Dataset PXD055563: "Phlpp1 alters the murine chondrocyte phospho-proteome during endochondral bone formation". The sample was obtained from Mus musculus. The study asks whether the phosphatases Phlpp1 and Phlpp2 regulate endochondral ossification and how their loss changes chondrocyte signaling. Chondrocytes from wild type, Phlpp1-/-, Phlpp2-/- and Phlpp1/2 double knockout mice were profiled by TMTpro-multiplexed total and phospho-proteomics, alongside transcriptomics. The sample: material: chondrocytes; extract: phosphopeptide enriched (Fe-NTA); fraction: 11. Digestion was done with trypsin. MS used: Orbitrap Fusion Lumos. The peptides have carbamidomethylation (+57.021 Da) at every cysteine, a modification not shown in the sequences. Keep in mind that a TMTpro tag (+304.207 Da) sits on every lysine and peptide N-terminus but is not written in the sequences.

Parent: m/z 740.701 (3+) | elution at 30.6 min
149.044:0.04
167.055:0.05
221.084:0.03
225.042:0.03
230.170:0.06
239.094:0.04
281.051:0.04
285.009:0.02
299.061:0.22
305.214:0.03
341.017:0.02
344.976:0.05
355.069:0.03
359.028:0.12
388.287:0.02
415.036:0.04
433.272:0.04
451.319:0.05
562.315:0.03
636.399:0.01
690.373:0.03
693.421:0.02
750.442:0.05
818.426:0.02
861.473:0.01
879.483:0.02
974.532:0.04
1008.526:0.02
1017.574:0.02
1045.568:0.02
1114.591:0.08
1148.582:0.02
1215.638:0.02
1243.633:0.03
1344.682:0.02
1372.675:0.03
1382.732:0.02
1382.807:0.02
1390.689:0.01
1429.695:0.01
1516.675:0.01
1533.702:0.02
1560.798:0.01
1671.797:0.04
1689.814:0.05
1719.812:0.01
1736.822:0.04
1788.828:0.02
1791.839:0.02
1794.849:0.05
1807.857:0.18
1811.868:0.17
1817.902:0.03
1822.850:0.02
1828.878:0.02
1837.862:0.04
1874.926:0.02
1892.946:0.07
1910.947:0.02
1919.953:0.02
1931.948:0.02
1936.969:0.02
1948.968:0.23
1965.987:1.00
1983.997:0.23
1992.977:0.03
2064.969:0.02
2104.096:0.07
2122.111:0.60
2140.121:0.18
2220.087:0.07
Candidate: QEQQRAS(+79.97)EEGGGQK, probability 90%
Modifications: phosphorylation on S7
Molecular formula: C75[13C]14H149N24[15N]4O35P
Calculated monoisotopic mass: 2219.0829 Da
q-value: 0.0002
Taxon: Mus musculus
Residues whose order the peaks leave open: G12-Q13
Explained peaks: 305.214 cleaved tag, 433.272 b1, 451.319 y1, 562.315 b2, 636.399 y3, 690.373 b3, 693.421 y4, 750.442 y5, 818.426 b4, 861.473 y6-18, 879.483 y6, 974.532 b5, 1008.526 y7, 1017.574 a6, 1045.568 b6, 1114.591 b7-98, 1148.582 y9-98, 1243.633 b8-98, 1372.675 b9-98, 1429.695 b10-98, 1560.798 y12-98, 1671.797 b13-98, 2220.087 p